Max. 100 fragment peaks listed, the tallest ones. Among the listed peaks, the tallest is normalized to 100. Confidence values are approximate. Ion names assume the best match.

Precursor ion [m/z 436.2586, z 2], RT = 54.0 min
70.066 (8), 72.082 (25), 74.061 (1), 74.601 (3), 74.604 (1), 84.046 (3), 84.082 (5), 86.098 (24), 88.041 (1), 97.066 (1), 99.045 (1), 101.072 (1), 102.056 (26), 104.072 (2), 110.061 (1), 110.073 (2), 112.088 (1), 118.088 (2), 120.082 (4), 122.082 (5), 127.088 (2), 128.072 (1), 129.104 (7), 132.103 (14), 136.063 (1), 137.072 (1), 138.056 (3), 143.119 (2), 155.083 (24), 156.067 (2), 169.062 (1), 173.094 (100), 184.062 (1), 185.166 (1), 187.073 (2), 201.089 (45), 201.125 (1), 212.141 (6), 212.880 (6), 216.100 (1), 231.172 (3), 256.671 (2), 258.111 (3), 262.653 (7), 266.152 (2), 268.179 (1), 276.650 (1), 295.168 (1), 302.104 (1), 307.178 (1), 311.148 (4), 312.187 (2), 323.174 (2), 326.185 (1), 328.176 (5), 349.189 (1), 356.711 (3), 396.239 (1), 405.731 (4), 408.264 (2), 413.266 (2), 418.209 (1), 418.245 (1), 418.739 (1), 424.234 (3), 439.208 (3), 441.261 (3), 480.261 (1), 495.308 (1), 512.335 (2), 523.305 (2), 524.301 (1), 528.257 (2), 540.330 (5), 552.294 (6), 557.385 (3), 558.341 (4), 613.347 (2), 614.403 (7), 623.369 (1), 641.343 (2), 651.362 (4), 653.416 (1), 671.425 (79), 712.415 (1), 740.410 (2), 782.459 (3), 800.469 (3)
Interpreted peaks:
- y1, 132.103
- y2, 231.172
- y5, 557.385
- y6, 614.403
- y7, 671.425
- y8, 800.469
- b2, 201.089
- b3, 258.111
- b6, 528.257
- b7, 641.343
- b8, 740.410
- y8-H2O, 782.459
- a2, 173.094
- a7, 613.347
- a8, 712.415
- internal EG-H2O, 169.062
- internal EG, 187.073
- internal GGGR, 328.176
- imm(V), 72.082
- imm(E-H2O), 84.046
- imm(L/I), 86.098
- imm(E), 102.056
- imm(R-NH3), 112.088
Top hit: AEGGGRIVL (high, 98%)
Precursor error: +11.8 ppm
Matched intensity: 67%
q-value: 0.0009
Source protein: Membrane-bound transcription factor site-1 protease (MBTPS1, Q14703)
Observed mass: 870.503 Da
Residues whose order the peaks leave open: G5-R6

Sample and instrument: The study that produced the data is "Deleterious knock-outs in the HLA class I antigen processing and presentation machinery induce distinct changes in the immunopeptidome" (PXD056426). Sampled organism(s): Homo sapiens. Experimental condition: strain: HAP1; material: cultured cells; extract: HLA class I immunopeptides (W6/32 immunoprecipitation). Keep in mind that nobody digested this sample with a protease before measuring it. Run on Q Exactive HF, fragmented with HCD.